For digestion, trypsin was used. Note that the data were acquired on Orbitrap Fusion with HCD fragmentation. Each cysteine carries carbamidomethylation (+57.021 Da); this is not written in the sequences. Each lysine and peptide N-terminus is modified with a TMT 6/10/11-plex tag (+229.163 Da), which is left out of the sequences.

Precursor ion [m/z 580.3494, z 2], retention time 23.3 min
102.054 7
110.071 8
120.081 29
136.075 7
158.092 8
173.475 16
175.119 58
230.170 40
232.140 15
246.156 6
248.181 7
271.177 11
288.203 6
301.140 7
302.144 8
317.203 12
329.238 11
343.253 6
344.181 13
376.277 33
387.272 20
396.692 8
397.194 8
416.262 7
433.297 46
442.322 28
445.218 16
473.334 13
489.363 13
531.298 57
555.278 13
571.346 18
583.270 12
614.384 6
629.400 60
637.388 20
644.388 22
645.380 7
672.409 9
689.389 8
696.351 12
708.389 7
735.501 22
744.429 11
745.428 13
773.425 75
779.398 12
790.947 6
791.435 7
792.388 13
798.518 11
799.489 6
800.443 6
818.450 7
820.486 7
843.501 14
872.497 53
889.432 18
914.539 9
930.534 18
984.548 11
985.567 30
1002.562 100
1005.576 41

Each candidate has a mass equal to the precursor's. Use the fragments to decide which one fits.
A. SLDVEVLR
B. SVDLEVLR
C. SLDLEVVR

Option B. Count the b and y ions that match: 9 for A, 12 for B and 4 for C.

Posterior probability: 99%
Labelled peaks: [(175.119, "y1+"), (288.203, "y2+"), (387.272, "y3+"), (629.400, "y5+"), (744.429, "y6+"), (843.501, "y7+"), (317.203, "b1+"), (531.298, "b3+"), (644.388, "b4+"), (773.425, "b5+"), (872.497, "b6+"), (985.567, "b7+"), (158.092, "y1-NH3+"), (271.177, "y2-NH3+"), (745.428, "a5+"), (571.346, "p-H2O++"), (102.054, "E immonium"), (230.170, "whole tag")]